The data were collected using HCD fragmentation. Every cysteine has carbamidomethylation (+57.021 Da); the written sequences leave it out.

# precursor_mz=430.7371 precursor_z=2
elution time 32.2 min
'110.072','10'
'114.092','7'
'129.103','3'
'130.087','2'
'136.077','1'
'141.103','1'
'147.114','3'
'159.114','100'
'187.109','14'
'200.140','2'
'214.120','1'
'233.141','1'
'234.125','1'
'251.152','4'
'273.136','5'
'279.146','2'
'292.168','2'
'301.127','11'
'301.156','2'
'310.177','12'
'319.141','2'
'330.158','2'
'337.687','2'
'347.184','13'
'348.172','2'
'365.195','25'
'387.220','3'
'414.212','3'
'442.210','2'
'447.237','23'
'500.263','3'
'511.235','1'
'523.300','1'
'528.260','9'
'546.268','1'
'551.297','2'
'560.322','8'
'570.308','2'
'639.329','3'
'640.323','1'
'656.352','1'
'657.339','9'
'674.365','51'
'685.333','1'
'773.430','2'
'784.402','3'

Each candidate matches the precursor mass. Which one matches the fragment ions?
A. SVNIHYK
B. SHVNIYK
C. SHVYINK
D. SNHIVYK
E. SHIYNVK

Answer: A
Matched b and y ions: 10 for A, 5 for B, 3 for C, 5 for D and 3 for E.

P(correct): 0.99
Marked peaks:
147.114 y(1)
310.177 y(2)
447.237 y(3)
560.322 y(4)
674.365 y(5)
337.687 y(5)++
773.430 y(6)
387.220 y(6)++
187.109 b(2)
551.297 b(5)
129.103 y(1)-H2O
130.087 y(1)-NH3
292.168 y(2)-H2O
657.339 y(5)-NH3
159.114 a(2)
523.300 a(5)
214.120 int. VN
251.152 int. IH
365.195 int. NIH
414.212 int. IHY
528.260 int. NIHY
110.072 imm(H)
136.077 imm(Y)